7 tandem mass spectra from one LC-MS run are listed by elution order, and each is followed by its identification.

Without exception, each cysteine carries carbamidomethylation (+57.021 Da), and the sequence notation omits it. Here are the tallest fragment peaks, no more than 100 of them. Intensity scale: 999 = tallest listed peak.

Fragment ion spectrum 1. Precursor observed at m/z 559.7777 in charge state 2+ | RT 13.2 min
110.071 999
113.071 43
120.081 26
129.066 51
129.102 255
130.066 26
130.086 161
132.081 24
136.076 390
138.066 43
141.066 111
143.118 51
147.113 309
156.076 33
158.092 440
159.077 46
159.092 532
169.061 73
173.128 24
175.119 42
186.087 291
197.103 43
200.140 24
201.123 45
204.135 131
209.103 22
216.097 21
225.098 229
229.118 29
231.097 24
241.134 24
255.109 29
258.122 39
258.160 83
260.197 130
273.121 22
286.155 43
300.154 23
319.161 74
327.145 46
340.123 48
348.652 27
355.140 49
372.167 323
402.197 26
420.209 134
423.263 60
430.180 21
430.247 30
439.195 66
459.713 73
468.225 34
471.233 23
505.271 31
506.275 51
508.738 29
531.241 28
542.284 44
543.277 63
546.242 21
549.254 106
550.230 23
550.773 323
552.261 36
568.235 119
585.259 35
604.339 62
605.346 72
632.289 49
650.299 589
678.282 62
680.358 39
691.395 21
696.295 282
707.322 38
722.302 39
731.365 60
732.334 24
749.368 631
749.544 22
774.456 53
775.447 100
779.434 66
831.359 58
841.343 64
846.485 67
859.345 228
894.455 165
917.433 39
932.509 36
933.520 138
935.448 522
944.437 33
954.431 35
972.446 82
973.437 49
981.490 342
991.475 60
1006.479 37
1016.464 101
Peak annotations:
mz,ion
147.113,y1 +K
260.197,y2 +L
423.263,y3 +Y
680.358,y5 +EQ
779.434,y6 +V
894.455,y7 +D
981.490,y8 +S
225.098,b2 +HS
340.123,b3 +D
439.195,b4 +V
568.235,b5 +E
696.295,b6 +Q
348.652,b6++
859.345,b7 +Y
430.180,b7++
972.446,b8 +L
129.102,y1-H2O
130.086,y1-NH3
550.230,b5-H2O
678.282,b6-H2O
841.343,b7-H2O
954.431,b8-H2O
197.103,a2
831.359,a7
550.773,precursor-H2O++
110.071,imm. H
136.076,imm. Y
Peptide: HSDVEQYLK
Certainty: firm
Monoisotopic mass: 1117.5404 Da | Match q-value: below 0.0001 | Neutral mass: 1117.541 Da
Apparently also in the isolation window: NAWVTETDGK/2 at m/z 560.77, with b2 186.087, y2 204.135, y3 319.161, b3 372.167, y4 420.209, b4 471.233, y5 549.254, y6 650.299, y7 749.368, y8 935.448, y9 1006.479

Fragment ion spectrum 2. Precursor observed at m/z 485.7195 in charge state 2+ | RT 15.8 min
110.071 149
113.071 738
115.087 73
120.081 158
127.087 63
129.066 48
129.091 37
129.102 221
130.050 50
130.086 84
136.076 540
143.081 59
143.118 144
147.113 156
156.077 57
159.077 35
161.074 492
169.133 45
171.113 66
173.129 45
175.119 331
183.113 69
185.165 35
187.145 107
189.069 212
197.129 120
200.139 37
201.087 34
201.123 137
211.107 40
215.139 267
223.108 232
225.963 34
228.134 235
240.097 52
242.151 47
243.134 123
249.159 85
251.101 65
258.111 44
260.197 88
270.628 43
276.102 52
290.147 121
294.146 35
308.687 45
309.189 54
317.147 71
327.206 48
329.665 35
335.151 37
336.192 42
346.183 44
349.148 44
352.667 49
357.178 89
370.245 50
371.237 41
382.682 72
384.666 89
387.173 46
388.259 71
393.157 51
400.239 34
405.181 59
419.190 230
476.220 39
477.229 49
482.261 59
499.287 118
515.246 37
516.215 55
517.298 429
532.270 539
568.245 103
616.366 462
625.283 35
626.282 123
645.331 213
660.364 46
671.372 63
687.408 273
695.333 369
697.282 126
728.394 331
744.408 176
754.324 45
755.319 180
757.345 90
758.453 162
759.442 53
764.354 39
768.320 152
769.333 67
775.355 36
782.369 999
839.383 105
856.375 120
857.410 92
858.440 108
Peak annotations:
mz,ion
175.119,y1 +R
290.147,y2 +D
419.190,y3 +E
532.270,y4 +L
695.333,y5 +Y
782.369,y6 +S
189.069,b2 +GM
276.102,b3 +S
515.246,y4-NH3
764.354,y6-H2O
382.682,y6-H2O++
161.074,a2
136.076,imm. Y
Peptide: GMSYLEDR
Certainty: firm
Monoisotopic mass: 969.4226 Da | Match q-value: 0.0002 | Neutral mass: 969.424 Da

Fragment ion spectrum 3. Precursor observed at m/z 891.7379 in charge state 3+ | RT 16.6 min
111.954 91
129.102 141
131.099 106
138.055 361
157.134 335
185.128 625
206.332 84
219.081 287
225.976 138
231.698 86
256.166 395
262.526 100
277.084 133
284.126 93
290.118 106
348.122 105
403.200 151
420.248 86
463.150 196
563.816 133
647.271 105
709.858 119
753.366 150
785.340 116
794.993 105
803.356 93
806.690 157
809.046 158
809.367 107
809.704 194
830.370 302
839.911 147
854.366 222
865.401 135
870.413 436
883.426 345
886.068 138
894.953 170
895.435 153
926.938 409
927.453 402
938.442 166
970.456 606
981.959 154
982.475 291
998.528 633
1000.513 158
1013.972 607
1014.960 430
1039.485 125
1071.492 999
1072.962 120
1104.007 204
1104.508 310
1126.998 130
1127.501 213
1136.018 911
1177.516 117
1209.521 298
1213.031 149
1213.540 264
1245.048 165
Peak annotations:
mz,ion
998.528,y8
563.816,y9++ +K
839.911,y15++
883.426,y16++ +S
926.938,y17++ +S
970.456,y18++ +S
1013.972,y19++ +S
1071.492,y20++ +D
1136.018,y21++ +E
1209.521,y22++ +M[+15.9949]
806.690,y22+++
1245.048,y23++ +A
830.370,y23+++
185.128,b2 +LA
256.166,b3 +A
403.200,b4 +M[+15.9949]
647.271,b6 +ED
1039.485,y20-CH4SO++
1104.007,y21-CH4SO++
1126.998,y21-H2O++
1127.501,y21-NH3++
157.134,a2
886.068,precursor-NH3+++
219.081,AM[+15.9949] internal
277.084,M[+15.9949]E internal
290.118,AAM[+15.9949] internal
348.122,AM[+15.9949]E internal
463.150,AM[+15.9949]ED internal
1104.508,y21-CH4SO++ iso1
Peptide: LAAM[+15.9949]EDSSSSSSSGSM[+15.9949]KPEQLENLR
Certainty: good
Monoisotopic mass: 2672.1905 Da | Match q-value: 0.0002 | Neutral mass: 2672.192 Da

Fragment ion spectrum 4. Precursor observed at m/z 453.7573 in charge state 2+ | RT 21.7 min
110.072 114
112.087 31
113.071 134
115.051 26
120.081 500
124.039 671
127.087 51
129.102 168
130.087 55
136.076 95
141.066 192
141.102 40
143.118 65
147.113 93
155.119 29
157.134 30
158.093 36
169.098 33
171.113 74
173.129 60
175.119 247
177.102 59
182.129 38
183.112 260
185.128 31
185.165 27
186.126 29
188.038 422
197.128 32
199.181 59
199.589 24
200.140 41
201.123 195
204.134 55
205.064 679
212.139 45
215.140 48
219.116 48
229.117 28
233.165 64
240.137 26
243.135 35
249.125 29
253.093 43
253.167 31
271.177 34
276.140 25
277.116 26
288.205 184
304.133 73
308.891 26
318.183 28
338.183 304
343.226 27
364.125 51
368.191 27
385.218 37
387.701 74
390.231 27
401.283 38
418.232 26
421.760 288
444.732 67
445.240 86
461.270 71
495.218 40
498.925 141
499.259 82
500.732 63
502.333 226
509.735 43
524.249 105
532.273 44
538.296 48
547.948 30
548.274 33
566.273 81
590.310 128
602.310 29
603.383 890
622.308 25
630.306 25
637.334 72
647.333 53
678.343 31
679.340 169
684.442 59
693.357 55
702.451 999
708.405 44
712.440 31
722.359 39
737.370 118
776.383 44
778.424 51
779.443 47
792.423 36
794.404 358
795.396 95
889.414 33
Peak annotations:
mz,ion
175.119,y1 +R
288.205,y2 +L
401.283,y3 +L
502.333,y4 +T
603.383,y5 +T
702.451,y6 +V
205.064,b2 +GM[+15.9949]
304.133,b3 +V
158.093,y1-NH3
271.177,y2-NH3
684.442,y6-H2O
141.066,b2-CH4SO
240.137,b3-CH4SO
276.140,a3
421.760,precursor-CH4SO++
445.240,precursor-NH3++
112.087,imm. R-NH3
Peptide: GM[+15.9949]VTTLLR
Certainty: good
Monoisotopic mass: 905.5004 Da | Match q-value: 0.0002 | Neutral mass: 905.500 Da

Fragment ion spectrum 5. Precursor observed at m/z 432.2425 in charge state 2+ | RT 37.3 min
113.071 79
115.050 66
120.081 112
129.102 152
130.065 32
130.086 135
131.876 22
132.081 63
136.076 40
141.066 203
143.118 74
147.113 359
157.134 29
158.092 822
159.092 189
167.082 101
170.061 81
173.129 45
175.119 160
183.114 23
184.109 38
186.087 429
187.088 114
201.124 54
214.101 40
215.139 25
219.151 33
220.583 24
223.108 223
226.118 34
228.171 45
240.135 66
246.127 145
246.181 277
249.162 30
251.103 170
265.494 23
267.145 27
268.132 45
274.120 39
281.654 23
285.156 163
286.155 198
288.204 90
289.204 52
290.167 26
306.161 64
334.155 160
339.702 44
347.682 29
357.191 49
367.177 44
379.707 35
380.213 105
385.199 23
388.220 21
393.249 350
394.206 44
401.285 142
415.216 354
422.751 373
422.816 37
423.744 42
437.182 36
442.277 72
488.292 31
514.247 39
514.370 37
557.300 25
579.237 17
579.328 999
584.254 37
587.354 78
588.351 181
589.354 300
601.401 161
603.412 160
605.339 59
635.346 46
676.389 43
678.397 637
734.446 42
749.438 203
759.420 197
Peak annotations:
mz,ion
147.113,y1 +K
246.181,y2 +V
393.249,y3 +F
579.328,y4 +W
290.167,y4++
678.397,y5 +V
339.702,y5++
749.438,y6 +A
186.087,b2 +NA
285.156,b3 +V
129.102,y1-H2O
130.086,y1-NH3
228.171,y2-H2O
281.654,y4-NH3++
267.145,b3-H2O
268.132,b3-NH3
158.092,a2
286.155,VW internal
306.161,WF-CO internal
334.155,WF internal
357.191,AVW internal
120.081,imm. F
159.092,imm. W
Peptide: NAVWFVK
Certainty: firm
Monoisotopic mass: 862.4701 Da | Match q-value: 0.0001 | Neutral mass: 862.470 Da

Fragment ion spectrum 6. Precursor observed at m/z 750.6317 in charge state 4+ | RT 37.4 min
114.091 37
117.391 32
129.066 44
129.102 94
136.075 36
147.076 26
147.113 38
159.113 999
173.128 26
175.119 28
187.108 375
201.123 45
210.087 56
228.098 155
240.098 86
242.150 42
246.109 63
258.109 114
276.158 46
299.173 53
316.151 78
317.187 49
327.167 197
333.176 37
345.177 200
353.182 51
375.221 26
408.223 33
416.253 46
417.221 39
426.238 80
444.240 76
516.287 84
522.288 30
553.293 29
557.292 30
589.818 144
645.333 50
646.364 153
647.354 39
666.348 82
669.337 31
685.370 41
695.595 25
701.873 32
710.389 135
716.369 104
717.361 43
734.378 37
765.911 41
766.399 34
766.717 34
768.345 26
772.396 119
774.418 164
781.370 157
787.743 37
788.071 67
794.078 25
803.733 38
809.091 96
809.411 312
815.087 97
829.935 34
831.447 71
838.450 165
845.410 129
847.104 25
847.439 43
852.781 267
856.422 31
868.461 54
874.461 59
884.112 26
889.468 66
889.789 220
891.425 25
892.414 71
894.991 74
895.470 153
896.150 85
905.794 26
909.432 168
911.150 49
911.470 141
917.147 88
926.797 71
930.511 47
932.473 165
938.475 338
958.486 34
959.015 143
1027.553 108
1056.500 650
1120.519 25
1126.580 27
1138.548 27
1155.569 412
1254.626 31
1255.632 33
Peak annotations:
mz,ion
175.119,y1 +R
516.287,y9++
589.818,y10++ +F
646.364,y11++ +L
710.389,y12++ +Q
774.418,y13++ +Q
838.450,y14++ +Q
894.991,y15++ +I
930.511,y16++ +A
959.015,y17++ +G
1027.553,y18++ +H
685.370,y18+++
734.378,y19+++ +M[+15.9949]
772.396,y20+++ +N
815.087,y21+++ +Q
852.781,y22+++ +L
895.470,y23+++ +Q
938.475,y24+++ +E
187.108,b2 +SV
316.151,b3 +E
557.292,b5 +QL
701.873,y12-NH3++
765.911,y13-NH3++
829.935,y14-NH3++
159.113,a2
129.066,GA internal
240.098,EQ-H2O internal
242.150,QL internal
258.109,EQ internal
Peptide: SVEQLQNM[+15.9949]HGAIQQQLFSSTTLRPNR
Certainty: firm
Monoisotopic mass: 2998.5043 Da | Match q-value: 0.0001 | Neutral mass: 2998.498 Da
Apparently also in the isolation window: GSTVVFQDGSFVEK/2 at m/z 750.37, with y1 147.113, b3 246.109, y2 276.158, b4 345.177, y6 666.348, y7 781.370, b9 891.425, y8 909.432, y9 1056.500, y10 1155.569

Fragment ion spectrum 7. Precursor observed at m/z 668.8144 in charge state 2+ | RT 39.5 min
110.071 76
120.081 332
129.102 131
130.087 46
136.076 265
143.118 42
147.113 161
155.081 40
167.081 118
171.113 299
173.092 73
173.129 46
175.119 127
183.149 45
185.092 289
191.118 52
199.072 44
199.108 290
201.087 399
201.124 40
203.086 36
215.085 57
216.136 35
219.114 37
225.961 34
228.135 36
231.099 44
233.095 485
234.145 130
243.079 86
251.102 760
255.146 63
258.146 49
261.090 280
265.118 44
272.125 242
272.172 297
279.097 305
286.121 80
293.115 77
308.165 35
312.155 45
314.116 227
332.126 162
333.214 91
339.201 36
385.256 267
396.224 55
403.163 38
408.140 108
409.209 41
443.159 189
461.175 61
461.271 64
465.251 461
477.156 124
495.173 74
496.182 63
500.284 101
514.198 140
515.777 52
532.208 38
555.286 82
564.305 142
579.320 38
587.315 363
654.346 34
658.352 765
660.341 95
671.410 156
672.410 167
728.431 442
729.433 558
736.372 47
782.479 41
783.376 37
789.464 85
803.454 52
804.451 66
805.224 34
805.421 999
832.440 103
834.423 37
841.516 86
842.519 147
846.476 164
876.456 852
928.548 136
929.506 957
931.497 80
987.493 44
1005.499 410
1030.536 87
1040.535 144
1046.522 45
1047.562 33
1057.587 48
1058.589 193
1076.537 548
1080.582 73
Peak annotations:
mz,ion
175.119,y1 +R
272.172,y2 +P
385.256,y3 +I
500.284,y4 +D
587.315,y5 +S
658.352,y6 +A
805.421,y7 +F
876.456,y8 +A
1005.499,y9 +E
1076.537,y10 +A
261.090,b2 +EM
332.126,b3 +A
461.175,b4 +E
532.208,b5 +A
255.146,y2-NH3
987.493,y9-H2O
243.079,b2-H2O
314.116,b3-H2O
443.159,b4-H2O
514.198,b5-H2O
233.095,a2
173.092,AE-CO internal
191.118,AF-CO internal
201.087,AE internal
203.086,MA internal
219.114,AF internal
272.125,AEA internal
403.163,MAEA internal
120.081,imm. F
Peptide: EMAEAFASDIPR
Certainty: firm
Monoisotopic mass: 1335.6129 Da | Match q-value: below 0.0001 | Neutral mass: 1335.614 Da
Apparently also in the isolation window: DYESLGPLQVSK/2 at m/z 668.34, with y1 147.113, y2 234.145, b2 279.097, y3 333.214, b3 408.140, y4 461.271, b4 495.173, y6 671.410, y7 728.431, y8 841.516, y9 928.548, y10 1057.587

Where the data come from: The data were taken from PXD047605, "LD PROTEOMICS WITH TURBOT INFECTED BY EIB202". The sample is from Scophthalmus maximus. Liver homogenised in sucrose buffer, lipid droplets purified by ultracentrifugation and washing, proteins extracted; 4D label-free LC-MS/MS on Q Exactive HF. Sample details: material: liver lipid droplets; time: 48 hours post-injection; treatment: PBS injection (control). Peptides were produced with trypsin as the protease. Precursors were fragmented using HCD; instrument: Q Exactive HF.